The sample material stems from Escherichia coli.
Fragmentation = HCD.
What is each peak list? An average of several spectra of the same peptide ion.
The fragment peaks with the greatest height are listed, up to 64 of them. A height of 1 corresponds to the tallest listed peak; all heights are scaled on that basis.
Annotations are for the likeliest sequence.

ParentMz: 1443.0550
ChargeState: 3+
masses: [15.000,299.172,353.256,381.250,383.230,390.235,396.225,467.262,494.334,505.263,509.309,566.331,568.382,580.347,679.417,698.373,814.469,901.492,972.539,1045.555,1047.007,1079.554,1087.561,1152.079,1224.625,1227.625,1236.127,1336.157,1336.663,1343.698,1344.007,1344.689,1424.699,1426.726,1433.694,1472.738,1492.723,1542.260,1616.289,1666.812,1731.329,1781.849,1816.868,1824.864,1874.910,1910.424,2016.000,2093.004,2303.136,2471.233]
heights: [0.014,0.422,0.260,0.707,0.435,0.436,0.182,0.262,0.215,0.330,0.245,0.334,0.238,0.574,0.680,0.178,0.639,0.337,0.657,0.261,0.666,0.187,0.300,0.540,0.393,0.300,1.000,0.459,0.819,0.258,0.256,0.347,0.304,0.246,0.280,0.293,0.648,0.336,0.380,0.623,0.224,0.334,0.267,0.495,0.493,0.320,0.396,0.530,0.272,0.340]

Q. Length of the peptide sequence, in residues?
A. Length: 41 residues.

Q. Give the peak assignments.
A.
y3 +DKK: 390.24
y4 +D: 505.26
y7 +PLV: 814.47
y8 +S: 901.49
y9 +A: 972.54
y10 +D: 1087.56
y11 +H: 1224.63
y13 +AE: 1424.70
y19: 2093.00
y19²⁺: 1047.01
y21 +PL: 2303.14
y21²⁺: 1152.08
y23 +PA: 2471.23
y23²⁺: 1236.13
y25²⁺ +AE: 1336.16
y28²⁺ +TPD: 1492.72
y29²⁺ +V: 1542.26
y34²⁺: 1824.86
b3 +IGQ: 299.17
b4 +P: 396.23
b5 +L: 509.31
b6 +A: 580.35
b7 +V: 679.42
y27-NH3²⁺: 1433.69
b12-NH3: 1227.63
internal PLAV: 381.25
y25²⁺+i: 1336.66

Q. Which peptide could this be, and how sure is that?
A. IGQPLAVSTETFVTPDAEPAPLPAEEIEAEHDASPLVDDKK
Chance of being right: 99%

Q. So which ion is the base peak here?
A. The ion y23²⁺ gives the peak at m/z 1236.127; it corresponds to the last 23 residues (PAPLPAEEIEAEHDASPLVDDKK), charge 2+.

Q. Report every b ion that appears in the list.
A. b3, b4, b5, b6 and b7.